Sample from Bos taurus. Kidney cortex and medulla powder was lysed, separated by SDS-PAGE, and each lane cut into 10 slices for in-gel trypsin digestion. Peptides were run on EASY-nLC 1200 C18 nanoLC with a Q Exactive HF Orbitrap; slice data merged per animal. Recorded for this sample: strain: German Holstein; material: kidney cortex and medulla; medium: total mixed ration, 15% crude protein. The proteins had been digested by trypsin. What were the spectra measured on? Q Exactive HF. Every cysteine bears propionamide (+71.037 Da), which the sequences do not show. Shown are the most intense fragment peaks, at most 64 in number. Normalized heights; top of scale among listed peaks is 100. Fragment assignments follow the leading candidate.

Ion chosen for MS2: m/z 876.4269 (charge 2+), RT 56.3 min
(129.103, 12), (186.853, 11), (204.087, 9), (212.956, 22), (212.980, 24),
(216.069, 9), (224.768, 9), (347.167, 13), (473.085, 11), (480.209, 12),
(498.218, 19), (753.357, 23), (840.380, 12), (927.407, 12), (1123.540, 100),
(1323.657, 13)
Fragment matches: 347.167 -> y3; 498.218 -> b5-H2O; 753.357 -> y7; 840.380 -> y8; 927.407 -> y9; 1123.540 -> y11; 1323.657 -> y13
Proposed sequence: EEGLSLPVSSPPPDGDR - 90%
Mods: none
Elemental formula: C74H118N20O29
Error: +1.1 ppm
Share of listed intensity explained: 61%
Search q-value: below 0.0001
Source protein: Niban apoptosis regulator 1 (NIBAN1, F1N2F1)
Protein's organism: Bos taurus
Observed mass: 1750.839 Da
Residues the ladder does not order: E1-L4, S5-L6, P7-V8, P11-D14, G15-R17